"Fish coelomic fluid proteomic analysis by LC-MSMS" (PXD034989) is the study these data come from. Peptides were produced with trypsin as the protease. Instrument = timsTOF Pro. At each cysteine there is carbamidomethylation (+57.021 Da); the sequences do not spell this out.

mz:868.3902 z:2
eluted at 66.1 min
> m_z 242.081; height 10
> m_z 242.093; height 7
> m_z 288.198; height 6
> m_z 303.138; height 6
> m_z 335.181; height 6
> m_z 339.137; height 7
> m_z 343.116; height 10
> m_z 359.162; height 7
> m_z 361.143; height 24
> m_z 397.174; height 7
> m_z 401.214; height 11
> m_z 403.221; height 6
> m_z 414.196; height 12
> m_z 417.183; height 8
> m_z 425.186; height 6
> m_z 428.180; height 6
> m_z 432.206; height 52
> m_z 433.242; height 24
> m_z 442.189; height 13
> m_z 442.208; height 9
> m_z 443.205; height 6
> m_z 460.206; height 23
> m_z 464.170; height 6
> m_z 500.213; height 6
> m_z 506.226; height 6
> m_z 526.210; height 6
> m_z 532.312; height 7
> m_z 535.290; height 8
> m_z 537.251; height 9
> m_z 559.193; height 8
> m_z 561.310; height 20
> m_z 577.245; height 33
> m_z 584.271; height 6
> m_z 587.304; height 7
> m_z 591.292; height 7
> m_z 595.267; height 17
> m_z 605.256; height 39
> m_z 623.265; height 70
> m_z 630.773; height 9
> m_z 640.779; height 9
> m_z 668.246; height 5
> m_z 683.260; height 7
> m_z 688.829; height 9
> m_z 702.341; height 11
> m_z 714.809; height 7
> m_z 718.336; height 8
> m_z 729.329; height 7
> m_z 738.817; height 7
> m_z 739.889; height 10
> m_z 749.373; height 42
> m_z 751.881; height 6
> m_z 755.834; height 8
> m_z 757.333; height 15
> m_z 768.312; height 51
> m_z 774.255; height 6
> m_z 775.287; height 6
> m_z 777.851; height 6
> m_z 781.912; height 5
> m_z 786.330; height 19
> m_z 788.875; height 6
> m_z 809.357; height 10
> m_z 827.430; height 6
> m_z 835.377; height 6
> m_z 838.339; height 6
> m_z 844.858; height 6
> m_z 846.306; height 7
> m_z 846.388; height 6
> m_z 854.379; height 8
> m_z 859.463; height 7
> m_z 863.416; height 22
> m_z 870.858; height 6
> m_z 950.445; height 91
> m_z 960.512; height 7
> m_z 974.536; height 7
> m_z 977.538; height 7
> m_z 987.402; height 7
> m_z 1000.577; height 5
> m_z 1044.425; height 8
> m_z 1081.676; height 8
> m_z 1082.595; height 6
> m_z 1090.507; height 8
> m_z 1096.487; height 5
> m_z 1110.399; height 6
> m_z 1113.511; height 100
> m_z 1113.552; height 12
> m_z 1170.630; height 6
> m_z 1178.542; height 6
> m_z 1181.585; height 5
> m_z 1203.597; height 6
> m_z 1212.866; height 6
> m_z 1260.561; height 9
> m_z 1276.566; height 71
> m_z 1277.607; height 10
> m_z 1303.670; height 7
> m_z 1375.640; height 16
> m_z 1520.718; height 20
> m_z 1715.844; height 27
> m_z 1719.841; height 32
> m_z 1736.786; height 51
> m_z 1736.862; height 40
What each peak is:
| m/z | ion |
|---|---|
| 288.20 | y2 |
| 561.31 | y4 |
| 749.37 | y6 |
| 863.42 | y7 |
| 432.21 | y7++ |
| 950.45 | y8 |
| 1113.51 | y9 |
| 1276.57 | y10 |
| 1375.64 | y11 |
| 460.21 | b5 |
| 623.27 | b6 |
| 786.33 | b7 |
| 987.40 | b9 |
| 1044.43 | b10 |
| 846.39 | y7-NH3 |
| 1096.49 | y9-NH3 |
| 809.36 | y14-NH3++ |
| 442.19 | b5-H2O |
| 605.26 | b6-H2O |
| 768.31 | b7-H2O |
| 595.27 | a6 |
Best candidate: TDSGVYYSNGMSWIR
Reliability: confident, 99%
Alternatives: n/a
Modified residues: none
Formula: C76H110N20O25S
Matched intensity: 47%
Bond coverage: 9 of 14
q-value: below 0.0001